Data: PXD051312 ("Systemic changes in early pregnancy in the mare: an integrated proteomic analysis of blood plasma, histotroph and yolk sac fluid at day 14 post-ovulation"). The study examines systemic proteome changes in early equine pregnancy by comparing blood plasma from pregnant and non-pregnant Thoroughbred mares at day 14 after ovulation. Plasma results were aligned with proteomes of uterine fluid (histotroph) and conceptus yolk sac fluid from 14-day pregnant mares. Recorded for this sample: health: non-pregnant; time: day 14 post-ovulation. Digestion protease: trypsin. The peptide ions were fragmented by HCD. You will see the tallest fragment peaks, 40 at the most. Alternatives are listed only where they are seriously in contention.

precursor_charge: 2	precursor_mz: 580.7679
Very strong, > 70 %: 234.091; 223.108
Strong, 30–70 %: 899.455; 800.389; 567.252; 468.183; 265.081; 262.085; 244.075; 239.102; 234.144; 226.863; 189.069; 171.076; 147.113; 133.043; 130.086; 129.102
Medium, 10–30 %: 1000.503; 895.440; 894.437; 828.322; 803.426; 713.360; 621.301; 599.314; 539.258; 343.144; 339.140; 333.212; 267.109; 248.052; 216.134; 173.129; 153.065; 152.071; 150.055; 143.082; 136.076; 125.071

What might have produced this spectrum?
C(+57.02)TVSNHEVSK
Assignment confidence: 90%

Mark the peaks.
129.102 -> y1-H2O | 130.086 -> y1-NH3 | 133.043 -> a1 | 147.113 -> y1 | 216.134 -> y2-H2O | 234.091 -> a2 | 234.144 -> y2 | 244.075 -> b2-H2O | 262.085 -> b2 | 267.109 -> internal HE | 333.212 -> y3 | 339.140 -> internal SNH | 343.144 -> b3-H2O | 468.183 -> internal SNHE | 599.314 -> y5 | 713.360 -> y6 | 800.389 -> y7 | 828.322 -> b7 | 899.455 -> y8 | 1000.503 -> y9

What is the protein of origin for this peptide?
Serotransferrin (TF, P27425), residues 26 to 35 (shared; other genes: 1).

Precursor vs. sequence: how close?
A theoretical m/z of 580.7719 puts the error at -6.8 ppm.

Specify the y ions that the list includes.
y1, y2, y3, y5, y6, y7, y8 and y9.

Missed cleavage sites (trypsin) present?
No site was missed.